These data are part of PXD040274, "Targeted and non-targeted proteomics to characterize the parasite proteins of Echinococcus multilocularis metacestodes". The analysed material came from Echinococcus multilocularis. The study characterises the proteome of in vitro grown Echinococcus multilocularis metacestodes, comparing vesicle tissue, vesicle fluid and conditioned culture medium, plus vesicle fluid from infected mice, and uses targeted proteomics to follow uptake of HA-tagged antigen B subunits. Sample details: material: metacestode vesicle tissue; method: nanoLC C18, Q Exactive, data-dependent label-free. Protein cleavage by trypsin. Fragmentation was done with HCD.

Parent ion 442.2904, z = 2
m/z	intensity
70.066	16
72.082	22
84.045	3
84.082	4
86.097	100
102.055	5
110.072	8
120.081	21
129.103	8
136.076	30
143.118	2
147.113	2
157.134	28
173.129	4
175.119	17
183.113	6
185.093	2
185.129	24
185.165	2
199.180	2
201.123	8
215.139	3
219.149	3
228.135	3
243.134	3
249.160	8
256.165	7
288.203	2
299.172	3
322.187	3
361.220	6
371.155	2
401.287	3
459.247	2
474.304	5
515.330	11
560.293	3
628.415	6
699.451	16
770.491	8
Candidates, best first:
  LAALNLLR (confidence 0.99)
Elemental formula: C40H74N12O10
Calculated mass: 882.5651 Da
Mass error: +1.3 ppm
Backbone bonds with an ion: 7 of 7
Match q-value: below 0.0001
Organism: Echinococcus multilocularis
Observed mass: 882.566 Da
Order taken from the database: none
Peaks accounted for: 86.097 Imm-L/I; 157.134 a2; 175.119 y1; 185.129 b2; 228.135 int LN; 256.165 b3; 288.203 y2; 299.172 int ALN; 401.287 y3; 515.330 y4; 628.415 y5; 699.451 y6; 770.491 y7